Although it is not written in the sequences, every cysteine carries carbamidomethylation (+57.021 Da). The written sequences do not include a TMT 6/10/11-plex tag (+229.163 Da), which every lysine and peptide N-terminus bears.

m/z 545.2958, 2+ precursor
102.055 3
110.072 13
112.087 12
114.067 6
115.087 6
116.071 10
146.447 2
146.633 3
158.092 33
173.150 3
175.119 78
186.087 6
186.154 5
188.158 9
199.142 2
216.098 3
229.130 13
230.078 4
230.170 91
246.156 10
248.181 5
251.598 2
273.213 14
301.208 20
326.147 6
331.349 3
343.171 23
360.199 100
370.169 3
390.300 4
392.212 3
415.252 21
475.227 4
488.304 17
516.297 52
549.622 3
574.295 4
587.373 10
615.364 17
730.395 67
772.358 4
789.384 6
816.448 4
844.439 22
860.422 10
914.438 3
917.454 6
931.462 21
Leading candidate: ANTVDNAR, probability 99%
Modifications: only the fixed ones
Elemental formula: C41[13C]4H77N14[15N]O16
Theoretical neutral mass: 1088.5777 Da
Error: -0.6 ppm
Bonds covered: 7 of 7
Species: Homo sapiens
Observed mass: 1088.577 Da
Specificity: one end was not made by the enzyme
Assigned peaks:
102.055 3 ?
110.072 13 ?
112.087 12 imm. R-NH3
114.067 6 ?
115.087 6 ?
116.071 10 ?
146.447 2 ?
146.633 3 ?
158.092 33 y1-NH3
173.150 3 ?
175.119 78 y1
186.087 6 internal NA
186.154 5 ?
188.158 9 ?
199.142 2 ?
216.098 3 internal NT
229.130 13 y2-NH3
230.078 4 internal DN
230.170 91 whole tag
246.156 10 y2
248.181 5 ?
251.598 2 ?
273.213 14 a1
301.208 20 b1
326.147 6 ?
331.349 3 ?
343.171 23 y3-NH3
360.199 100 y3
370.169 3 ?
390.300 4 ?
392.212 3 ?
415.252 21 b2
475.227 4 y4
488.304 17 a3
516.297 52 b3
549.622 3 ?
574.295 4 y5
587.373 10 a4
615.364 17 b4
730.395 67 b5
772.358 4 y7-NH3
789.384 6 y7
816.448 4 a6
844.439 22 b6
860.422 10 ?
914.438 3 ?
917.454 6 ?
931.462 21 ?

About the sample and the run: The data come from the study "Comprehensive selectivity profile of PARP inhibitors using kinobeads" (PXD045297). The origin of the sample is Homo sapiens. Sample details: material: lysate mix of HEK293, K-562, HepG2 cells and placenta; method: kinobeads pull-down, TMT labelled. The protein sample was treated with trypsin for digestion.